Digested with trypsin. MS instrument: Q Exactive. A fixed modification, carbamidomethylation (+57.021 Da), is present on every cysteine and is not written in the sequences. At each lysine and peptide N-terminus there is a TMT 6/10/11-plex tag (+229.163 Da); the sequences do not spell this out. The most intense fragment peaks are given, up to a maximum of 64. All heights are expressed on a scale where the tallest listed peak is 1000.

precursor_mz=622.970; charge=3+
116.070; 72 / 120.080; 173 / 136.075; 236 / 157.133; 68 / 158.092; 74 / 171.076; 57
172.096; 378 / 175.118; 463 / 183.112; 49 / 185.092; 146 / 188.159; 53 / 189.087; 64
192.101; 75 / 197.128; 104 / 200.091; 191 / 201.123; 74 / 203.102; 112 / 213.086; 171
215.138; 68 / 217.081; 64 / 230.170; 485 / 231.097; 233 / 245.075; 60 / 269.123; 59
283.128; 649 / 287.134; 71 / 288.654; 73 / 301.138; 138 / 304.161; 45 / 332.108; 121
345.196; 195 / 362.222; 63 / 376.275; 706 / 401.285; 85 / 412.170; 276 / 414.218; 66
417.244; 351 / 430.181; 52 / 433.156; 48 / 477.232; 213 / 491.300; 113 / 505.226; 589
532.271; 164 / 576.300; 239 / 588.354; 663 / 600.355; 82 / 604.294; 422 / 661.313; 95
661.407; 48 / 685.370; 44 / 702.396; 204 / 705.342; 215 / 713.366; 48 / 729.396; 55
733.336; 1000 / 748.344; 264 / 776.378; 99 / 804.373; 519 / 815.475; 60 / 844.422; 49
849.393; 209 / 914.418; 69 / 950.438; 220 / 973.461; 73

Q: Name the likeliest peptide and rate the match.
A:
  DCVEALTTSEDIER, probability 99%

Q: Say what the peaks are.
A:
733.336 b4
505.226 b2
804.373 b5
230.170 whole tag
175.118 y1
604.294 b3
417.244 y3
748.344 y6
576.300 a3
950.438 y8
705.342 a4
477.232 a2
849.393 y7
345.196 b1
532.271 y4
185.092 int. TT-H2O
332.108 int. SED
203.102 int. TT
197.128 int. LT-H2O
776.378 a5
661.313 y5
158.092 y1-NH3
287.134 y2-NH3
215.138 int. LT
217.081 int. SE
189.087 int. TS
245.075 int. ED
171.076 int. TS-H2O
433.156 int. TSED
304.161 y2

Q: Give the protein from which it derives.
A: Telomere length regulation protein TEL2 homolog (TELO2, Q9Y4R8), residues 517 to 530.

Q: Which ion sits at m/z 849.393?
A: The ion at m/z 849.393 is y7, corresponding to the last 7 residues (TSEDIER), charge 1+.